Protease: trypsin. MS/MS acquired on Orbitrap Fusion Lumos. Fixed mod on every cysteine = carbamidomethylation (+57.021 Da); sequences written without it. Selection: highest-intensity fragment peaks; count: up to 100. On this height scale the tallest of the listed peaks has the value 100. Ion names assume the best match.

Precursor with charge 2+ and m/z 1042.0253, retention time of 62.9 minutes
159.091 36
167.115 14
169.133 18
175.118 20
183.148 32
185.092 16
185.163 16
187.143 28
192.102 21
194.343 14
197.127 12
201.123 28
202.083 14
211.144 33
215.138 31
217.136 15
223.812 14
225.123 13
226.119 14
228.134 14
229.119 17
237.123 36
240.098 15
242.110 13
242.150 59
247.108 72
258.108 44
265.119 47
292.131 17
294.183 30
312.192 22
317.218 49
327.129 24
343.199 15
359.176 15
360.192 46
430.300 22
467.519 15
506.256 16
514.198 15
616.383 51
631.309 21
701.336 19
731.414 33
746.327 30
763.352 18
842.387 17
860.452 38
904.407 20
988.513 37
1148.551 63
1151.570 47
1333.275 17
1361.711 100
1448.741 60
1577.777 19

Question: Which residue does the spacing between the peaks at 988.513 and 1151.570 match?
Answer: The separation is 163.057, consistent with tyrosine (Y) at residue mass 163.063.

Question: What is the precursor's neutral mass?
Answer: Multiplying (m/z − 1.00728) by 2 gives a neutral mass of 2082.036 Da.

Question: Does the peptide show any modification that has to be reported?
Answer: No, none.

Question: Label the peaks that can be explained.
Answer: 317.218 (y3 +GLK) | 430.300 (y4 +L) | 616.383 (y5 +W) | 731.414 (y6 +D) | 860.452 (y7 +E) | 988.513 (y8 +Q) | 1151.570 (y9 +Y) | 1361.711 (y11 +PL) | 1448.741 (y12 +S) | 1577.777 (y13 +E) | 265.119 (b2 +YT) | 506.256 (b4 +LQ) | 247.108 (b2-H2O) | 360.192 (b3-H2O) | 237.123 (a2) | 183.148 (int PL-CO) | 185.092 (int SP) | 187.143 (int TL-CO) | 197.127 (int TL-H2O) | 211.144 (int PL) | 215.138 (int TL) | 240.098 (int QE-H2O) | 242.150 (int LQ) | 258.108 (int QE) | 292.131 (int YQ) | 343.199 (int TLQ) | 631.309 (int PLYQE) | 159.091 (immonium W)

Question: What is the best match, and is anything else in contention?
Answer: YTLQESPLYQEDWLGLK
Confidence in the match: 99%